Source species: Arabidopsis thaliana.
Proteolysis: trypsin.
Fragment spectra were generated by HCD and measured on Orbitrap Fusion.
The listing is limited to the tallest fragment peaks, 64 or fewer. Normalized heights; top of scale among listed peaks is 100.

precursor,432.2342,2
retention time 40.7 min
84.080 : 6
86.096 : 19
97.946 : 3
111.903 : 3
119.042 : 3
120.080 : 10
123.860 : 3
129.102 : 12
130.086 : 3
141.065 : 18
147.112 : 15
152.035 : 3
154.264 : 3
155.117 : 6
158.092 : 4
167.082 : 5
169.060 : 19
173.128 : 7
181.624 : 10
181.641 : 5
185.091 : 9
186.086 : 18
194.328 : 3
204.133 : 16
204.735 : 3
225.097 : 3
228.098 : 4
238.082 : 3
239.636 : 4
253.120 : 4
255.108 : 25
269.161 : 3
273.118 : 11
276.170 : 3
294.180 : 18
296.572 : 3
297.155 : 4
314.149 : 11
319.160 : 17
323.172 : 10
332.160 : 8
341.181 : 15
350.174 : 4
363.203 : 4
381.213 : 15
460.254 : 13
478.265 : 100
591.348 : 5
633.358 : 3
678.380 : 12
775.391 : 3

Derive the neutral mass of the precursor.
The expression (m/z − 1.00728) × 2 evaluates to 862.454 Da.

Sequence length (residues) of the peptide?
Residues: 8.

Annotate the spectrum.
147.112 [y1+ +K] | 294.180 [y2+ +F] | 381.213 [y3+ +S] | 478.265 [y4+ +P] | 239.636 [y4++] | 591.348 [y5+ +I] | 678.380 [y6+ +S] | 186.086 [b2+ +AN] | 273.118 [b3+ +S] | 129.102 [y1-H2O+] | 130.086 [y1-NH3+] | 276.170 [y2-H2O+] | 363.203 [y3-H2O+] | 460.254 [y4-H2O+] | 775.391 [y7-NH3+] | 169.060 [b2-NH3+] | 255.108 [b3-H2O+] | 158.092 [a2+] | 167.082 [int. PS-H2O] | 185.091 [int. PS] | 314.149 [int. PSF-H2O] | 332.160 [int. PSF] | 84.080 [immonium K-NH3] | 86.096 [immonium L/I] | 120.080 [immonium F]

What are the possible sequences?
ANSIPSFK (0.99)

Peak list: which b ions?
b2 and b3.

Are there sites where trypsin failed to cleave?
Zero missed sites.